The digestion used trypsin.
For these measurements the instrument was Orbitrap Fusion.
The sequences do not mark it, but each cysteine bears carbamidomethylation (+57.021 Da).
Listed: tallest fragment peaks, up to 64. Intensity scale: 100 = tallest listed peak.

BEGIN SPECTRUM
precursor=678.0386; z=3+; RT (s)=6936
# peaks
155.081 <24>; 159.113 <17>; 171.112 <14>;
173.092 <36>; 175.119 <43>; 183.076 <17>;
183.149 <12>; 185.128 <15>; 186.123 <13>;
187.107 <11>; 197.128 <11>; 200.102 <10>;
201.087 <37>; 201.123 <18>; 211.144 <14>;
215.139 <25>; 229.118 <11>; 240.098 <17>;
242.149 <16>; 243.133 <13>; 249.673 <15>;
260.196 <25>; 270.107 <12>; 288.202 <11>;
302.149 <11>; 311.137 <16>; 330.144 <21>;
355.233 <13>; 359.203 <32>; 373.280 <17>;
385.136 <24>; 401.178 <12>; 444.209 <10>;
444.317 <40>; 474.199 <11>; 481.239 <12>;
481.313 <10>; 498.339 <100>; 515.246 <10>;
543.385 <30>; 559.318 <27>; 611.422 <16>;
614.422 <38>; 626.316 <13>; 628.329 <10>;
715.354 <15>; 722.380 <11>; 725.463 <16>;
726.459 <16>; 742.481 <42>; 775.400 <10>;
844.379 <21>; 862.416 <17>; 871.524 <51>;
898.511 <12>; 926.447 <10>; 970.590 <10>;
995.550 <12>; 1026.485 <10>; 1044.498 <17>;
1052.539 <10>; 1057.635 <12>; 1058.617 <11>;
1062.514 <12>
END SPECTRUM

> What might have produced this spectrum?
EAFAGKEELSVEQAVALIK, probability 0.99

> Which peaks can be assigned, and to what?
871.524 [y8], 742.481 [y7], 444.317 [y4], 614.422 [y6], 201.087 [b2], 173.092 [a2], 543.385 [y5], 260.196 [y2], 844.379 [b8-H2O], 330.144 [b3-H2O], 183.076 [b2-H2O], 1044.498 [b10-H2O], 373.280 [y3], 242.149 [internal AVA], 355.233 [internal AVAL], 1062.514 [b10], 401.178 [b4-H2O], 970.590 [y9], 444.209 [internal GKEE]